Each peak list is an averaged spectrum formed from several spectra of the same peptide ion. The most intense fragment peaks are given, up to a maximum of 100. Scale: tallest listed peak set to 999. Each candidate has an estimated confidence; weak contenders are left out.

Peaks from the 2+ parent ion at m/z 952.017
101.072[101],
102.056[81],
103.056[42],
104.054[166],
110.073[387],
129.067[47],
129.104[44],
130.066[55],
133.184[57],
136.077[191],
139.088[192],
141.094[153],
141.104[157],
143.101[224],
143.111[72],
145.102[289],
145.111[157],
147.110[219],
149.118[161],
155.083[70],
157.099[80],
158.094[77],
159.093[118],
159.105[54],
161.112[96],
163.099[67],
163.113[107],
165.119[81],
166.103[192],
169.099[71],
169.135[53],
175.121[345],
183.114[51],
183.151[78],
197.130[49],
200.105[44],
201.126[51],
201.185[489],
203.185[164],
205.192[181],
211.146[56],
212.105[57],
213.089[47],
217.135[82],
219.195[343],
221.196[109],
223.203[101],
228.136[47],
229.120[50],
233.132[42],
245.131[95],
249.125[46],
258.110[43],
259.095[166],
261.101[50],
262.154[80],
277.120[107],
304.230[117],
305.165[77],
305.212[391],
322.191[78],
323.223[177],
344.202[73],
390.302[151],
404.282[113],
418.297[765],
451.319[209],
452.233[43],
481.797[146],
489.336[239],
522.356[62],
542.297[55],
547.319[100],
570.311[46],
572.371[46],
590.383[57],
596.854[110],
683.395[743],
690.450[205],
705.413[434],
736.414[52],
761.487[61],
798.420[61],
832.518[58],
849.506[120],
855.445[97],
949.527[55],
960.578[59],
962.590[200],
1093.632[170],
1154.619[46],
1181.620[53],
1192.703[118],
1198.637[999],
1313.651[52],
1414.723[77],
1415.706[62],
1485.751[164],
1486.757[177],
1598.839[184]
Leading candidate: (itraq8)-IATDPFVGN(deam)LTFFR
Estimated probability: 99%
Mods: an iTRAQ 8-plex tag on the N-terminus and deamidation on N9 | Elemental formula: C83[13C]7H135N20[15N]O24 | Share of listed intensity explained: 38% | Cleavages seen: 11 of 13 | Protein: Elongation factor G (fusA, P0A6M8) | Protein positions: 324-337 | Stretches of unproven order: P5-F6, T11-F12
Fragment assignments:
m/z 1198.637: y10
m/z 418.297: b1
m/z 683.395: y5
m/z 705.413: b4
m/z 305.212: tag ion
m/z 175.121: y1
m/z 489.336: b2
m/z 1486.757: y13+i
m/z 1485.751: y13
m/z 390.302: a1
m/z 855.445: y7
m/z 322.191: y2
m/z 1414.723: y12
m/z 158.094: y1-17
m/z 305.165: y2-17
m/z 344.202: int PFV
m/z 1415.706: y12+i
m/z 798.420: y6
m/z 590.383: b3
m/z 949.527: b6
m/z 542.297: y9-18^2
m/z 1181.620: y10-17
m/z 1313.651: y11
m/z 570.311: y4
m/z 572.371: b3-18
m/z 452.233: y3-17

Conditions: Organism: Escherichia coli. Fragmented using HCD.